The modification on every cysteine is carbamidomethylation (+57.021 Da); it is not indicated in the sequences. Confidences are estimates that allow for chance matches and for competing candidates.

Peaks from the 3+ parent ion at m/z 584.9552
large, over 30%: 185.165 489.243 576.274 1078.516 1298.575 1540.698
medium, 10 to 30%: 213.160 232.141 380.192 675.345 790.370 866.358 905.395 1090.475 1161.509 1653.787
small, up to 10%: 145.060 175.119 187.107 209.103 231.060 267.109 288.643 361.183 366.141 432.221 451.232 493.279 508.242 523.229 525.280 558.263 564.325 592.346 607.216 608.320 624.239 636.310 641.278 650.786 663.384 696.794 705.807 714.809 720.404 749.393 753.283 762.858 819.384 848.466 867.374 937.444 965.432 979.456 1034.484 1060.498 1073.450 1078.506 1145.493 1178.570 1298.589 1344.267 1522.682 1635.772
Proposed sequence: VLLEHAGQN(deam)DVSGAEGR, secure, 99%
Modifications: deamidation on N9 | Theoretical neutral mass: 1751.8438 Da | Cleavages seen: 15 of 16 | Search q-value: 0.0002 | Organism: Trichoplusia ni | Precursor neutral mass: 1751.844 Da
Matched peaks: int SG = 145.06; y1 = 175.12; a2 = 185.17; int VS = 187.11; int HA = 209.10; b2 = 213.16; int N(deam)D = 231.06; y2 = 232.14; int EH = 267.11; y6^2 = 288.64; y3 = 361.18; int LEH = 380.19; y4 = 432.22; int LEHA = 451.23; y5 = 489.24; int LLEH = 493.28; y6-H2O = 558.26; y6 = 576.27; b5 = 592.35; y13-NH3^2 = 641.28; b6 = 663.38; y7 = 675.35; b7 = 720.40; y8 = 790.37; b8 = 848.47; y9 = 905.40; b10-H2O = 1060.50; y11-NH3 = 1073.45; b10 = 1078.52; y11 = 1090.48; y12 = 1161.51; y13 = 1298.58; y15-H2O = 1522.68; y15 = 1540.70; y16-H2O = 1635.77; y16 = 1653.79

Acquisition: The study covers Spodoptera frugiperda and Trichoplusia ni. Sample details: strain: High Five; material: cells; extract: tryptic peptides, high pH reversed-phase prefractionated; method: MaxQuant Andromeda peak list, HCD FTMS. The protein sample was treated with trypsin for digestion. Fragments with a clear isotope pattern were recalculated as singly charged ions.